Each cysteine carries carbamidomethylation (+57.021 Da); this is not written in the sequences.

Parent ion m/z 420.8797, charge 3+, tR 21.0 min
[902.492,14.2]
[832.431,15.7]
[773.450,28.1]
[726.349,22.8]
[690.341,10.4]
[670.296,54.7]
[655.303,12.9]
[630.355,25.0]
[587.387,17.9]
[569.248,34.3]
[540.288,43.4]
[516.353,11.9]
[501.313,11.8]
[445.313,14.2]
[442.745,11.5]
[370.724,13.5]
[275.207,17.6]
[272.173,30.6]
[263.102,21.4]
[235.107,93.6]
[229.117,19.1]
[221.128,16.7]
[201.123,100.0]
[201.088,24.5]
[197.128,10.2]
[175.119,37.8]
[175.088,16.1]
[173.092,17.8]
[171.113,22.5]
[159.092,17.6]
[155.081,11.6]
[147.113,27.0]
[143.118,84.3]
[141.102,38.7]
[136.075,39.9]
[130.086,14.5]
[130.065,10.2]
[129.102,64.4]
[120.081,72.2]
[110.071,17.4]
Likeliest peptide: DIAEAMETKPR, probability 99%
Chemical formula: C52H89N15O19S
Matched intensity: 21%
Bond coverage: 6 of 10
Observed mass: 1259.617 Da
Marked peaks:
175.12,y_1
201.12,a_2
229.12,b_2
272.17,y_2
501.31,y_4
630.36,y_5
832.43,y_7

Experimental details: The sample: organism: human gut metagenome; material: feces (ex vivo cultured gut microbiota). Proteolytic enzyme: trypsin. Recorded with HCD fragmentation (instrument: Orbitrap Exploris 480).